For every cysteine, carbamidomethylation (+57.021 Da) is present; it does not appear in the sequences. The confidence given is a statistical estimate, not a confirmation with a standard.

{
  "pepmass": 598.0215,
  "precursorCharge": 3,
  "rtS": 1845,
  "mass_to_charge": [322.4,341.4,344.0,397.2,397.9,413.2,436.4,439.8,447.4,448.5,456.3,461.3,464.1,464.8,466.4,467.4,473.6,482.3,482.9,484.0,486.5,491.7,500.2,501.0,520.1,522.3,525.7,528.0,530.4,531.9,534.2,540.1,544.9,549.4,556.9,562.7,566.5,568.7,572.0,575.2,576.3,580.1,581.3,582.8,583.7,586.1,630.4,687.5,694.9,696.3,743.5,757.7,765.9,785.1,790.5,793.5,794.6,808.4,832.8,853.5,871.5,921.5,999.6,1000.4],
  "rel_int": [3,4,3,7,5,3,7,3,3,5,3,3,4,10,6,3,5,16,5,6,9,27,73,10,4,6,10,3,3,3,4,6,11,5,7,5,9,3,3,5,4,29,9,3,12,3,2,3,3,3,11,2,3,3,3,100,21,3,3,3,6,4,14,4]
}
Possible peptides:
1. KGASSQALQGAPLPVVIR - 99%
Mods: none; Theoretical neutral mass: 1791.0367 Da; Precursor error: +3.3 ppm; Explained intensity: 53%; Species: Trypanosoma brucei
Ions assigned: 436.4 (b9++) | 461.3 (y9++) | 464.8 (b10++) | 486.5 (y4) | 491.7 (b11-H2O++ or b11-NH3++) | 500.2 (b11++) | 525.7 (y10++) | 630.4 (b7) | 743.5 (b8) | 793.5 (y7) | 794.6 (y7 iso1) | 871.5 (b9) | 999.6 (b11) | 1000.4 (b11 iso1)

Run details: Organism: Trypanosoma brucei. Protein digestion was performed with trypsin. Acquisition details: instrument LTQ Orbitrap, fragmentation CID. Fragment tolerance: 0.5 m/z.